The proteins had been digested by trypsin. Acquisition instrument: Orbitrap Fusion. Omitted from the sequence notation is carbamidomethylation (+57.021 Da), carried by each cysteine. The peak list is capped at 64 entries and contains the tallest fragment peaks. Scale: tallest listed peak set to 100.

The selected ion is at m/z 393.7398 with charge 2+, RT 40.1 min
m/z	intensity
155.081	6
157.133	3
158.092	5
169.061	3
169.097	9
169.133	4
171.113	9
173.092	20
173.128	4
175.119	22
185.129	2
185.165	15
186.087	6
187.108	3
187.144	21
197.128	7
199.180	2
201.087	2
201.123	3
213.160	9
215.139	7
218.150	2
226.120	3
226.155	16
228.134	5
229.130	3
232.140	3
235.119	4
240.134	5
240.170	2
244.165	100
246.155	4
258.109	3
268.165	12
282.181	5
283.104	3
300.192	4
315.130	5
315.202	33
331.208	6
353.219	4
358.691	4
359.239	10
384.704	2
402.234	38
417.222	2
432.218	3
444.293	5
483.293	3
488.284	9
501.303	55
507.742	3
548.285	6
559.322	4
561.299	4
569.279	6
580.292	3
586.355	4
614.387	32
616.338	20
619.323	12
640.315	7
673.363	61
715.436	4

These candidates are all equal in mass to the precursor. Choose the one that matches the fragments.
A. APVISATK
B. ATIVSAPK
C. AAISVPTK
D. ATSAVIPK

B; ATIVSAPK. Count the b and y ions that match: 3 for A, 7 for B, 1 for C and 4 for D.

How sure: very high
Assignments: [(244.165, "y2"), (501.303, "y5"), (402.234, "y4"), (315.202, "y3"), (614.387, "y6"), (187.144, "int(TI-CO)"), (173.092, "b2"), (226.155, "y2-H2O"), (185.165, "int(IV-CO)"), (268.165, "b3-H2O"), (213.160, "int(IV)"), (169.097, "int(AP)"), (197.128, "int(TI-H2O)"), (215.139, "int(TI)"), (155.081, "b2-H2O"), (282.181, "int(IVS-H2O)"), (715.436, "y7"), (300.192, "int(IVS)"), (483.293, "y5-H2O"), (187.108, "int(VS)")]
Probable co-eluting peptide: LGGAEIAR/2 at m/z 393.73, with b2 171.113, y1 175.119, b3 228.134, y2 246.155, y3 359.239, y4 488.284, y5 559.322, y6 616.338, y7 673.363